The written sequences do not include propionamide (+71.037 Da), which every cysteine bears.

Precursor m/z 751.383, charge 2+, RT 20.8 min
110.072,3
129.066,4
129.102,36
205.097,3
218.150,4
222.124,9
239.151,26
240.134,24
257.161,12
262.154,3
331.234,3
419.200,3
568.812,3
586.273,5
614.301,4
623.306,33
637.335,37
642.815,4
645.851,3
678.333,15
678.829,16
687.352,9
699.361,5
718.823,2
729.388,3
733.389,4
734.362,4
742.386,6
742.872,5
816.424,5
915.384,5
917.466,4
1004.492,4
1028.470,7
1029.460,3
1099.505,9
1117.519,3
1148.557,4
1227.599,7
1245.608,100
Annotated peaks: 218.150 (y2 +AK) | 331.234 (y3 +L) | 729.388 (y7) | 816.424 (y8 +S) | 917.466 (y9 +T) | 1004.492 (y10 +S) | 1148.557 (y12 +GS) | 1245.608 (y13 +P) | 623.306 (y13++) | 257.161 (b2 +KQ) | 586.273 (b12++) | 642.815 (b13++ +L) | 678.333 (b14++ +A) | 129.102 (y1-H2O) | 1227.599 (y13-H2O) | 614.301 (y13-H2O++) | 678.829 (y14-NH3++) | 239.151 (b2-H2O) | 240.134 (b2-NH3) | 742.386 (p-H2O++) | 742.872 (p-NH3++) | 110.072 (imm. H)
Peptide matches:
#1 KQPGSSTSSSSHLAK (99%)
Chemical formula: C61H104N20O24; Theoretical neutral mass: 1500.7532 Da; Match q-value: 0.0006; Protein: ORC ubiquitin ligase 1 (OBI1, Q5W0B1); Protein positions: 300-314; Precursor neutral mass: 1500.751 Da; Residues the ladder does not order: K1-Q2, G4-S5, S9-H12

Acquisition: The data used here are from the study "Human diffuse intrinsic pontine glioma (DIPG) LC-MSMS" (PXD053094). The sample was taken from Homo sapiens. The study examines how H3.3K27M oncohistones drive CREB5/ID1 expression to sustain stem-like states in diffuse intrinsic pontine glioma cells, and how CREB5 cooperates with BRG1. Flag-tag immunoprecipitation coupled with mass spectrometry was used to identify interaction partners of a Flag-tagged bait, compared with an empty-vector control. Sample conditions: material: anti-Flag immunoprecipitate from whole-cell lysate; extract: Flag affinity pull-down, SDS-PAGE gel bands. Protease: trypsin. Instrument and fragmentation method: Q Exactive HF, HCD.